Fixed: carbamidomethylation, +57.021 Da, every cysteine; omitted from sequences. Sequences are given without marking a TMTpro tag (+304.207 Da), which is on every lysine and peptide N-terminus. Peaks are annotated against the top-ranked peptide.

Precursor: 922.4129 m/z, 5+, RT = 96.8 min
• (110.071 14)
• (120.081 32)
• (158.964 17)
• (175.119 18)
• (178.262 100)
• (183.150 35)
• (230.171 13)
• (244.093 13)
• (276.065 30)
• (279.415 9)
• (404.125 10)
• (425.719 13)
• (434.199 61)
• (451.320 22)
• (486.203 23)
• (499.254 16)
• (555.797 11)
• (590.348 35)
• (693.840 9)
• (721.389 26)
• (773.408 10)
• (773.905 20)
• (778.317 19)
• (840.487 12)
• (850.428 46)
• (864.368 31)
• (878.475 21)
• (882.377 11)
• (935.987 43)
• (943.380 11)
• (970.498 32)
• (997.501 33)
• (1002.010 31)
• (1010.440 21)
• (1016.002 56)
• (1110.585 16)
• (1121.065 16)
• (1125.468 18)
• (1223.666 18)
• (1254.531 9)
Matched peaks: 175.119 y1 | 434.199 y4 | 590.348 b3 | 721.389 b4 | 850.428 b5 | 997.501 b6 | 1110.585 b7 | 1223.666 b8 | 773.408 b11 2+ | 878.475 b13 2+ | 935.987 b14 2+ | 1016.002 b15 2+ | 1121.065 b17 2+ | 244.093 internal-DQ | 276.065 internal-DC | 404.125 internal-CDQ | 486.203 internal-PLDC | 110.071 imm(H) | 120.081 imm(F)
Top candidate: EGVMEFLLANHPLDCPICDQGGECDLQDQSM(+15.99)M(+15.99)FGSDR, strong, 90%
Modifications: oxidation on M31 and oxidation on M32; Formula: C184[13C]7H296N50[15N]2O68S6; Error: +10.4 ppm; Share of listed intensity explained: 53%; Bond coverage: 13 of 36; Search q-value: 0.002; Organism: Mus musculus

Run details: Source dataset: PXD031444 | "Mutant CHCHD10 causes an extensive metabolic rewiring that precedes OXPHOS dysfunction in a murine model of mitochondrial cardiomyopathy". Source species: Mus musculus. Sample conditions: material: heart. Enzyme: trypsin. Fragmentation was carried out by HCD, with Orbitrap Fusion Lumos as the instrument.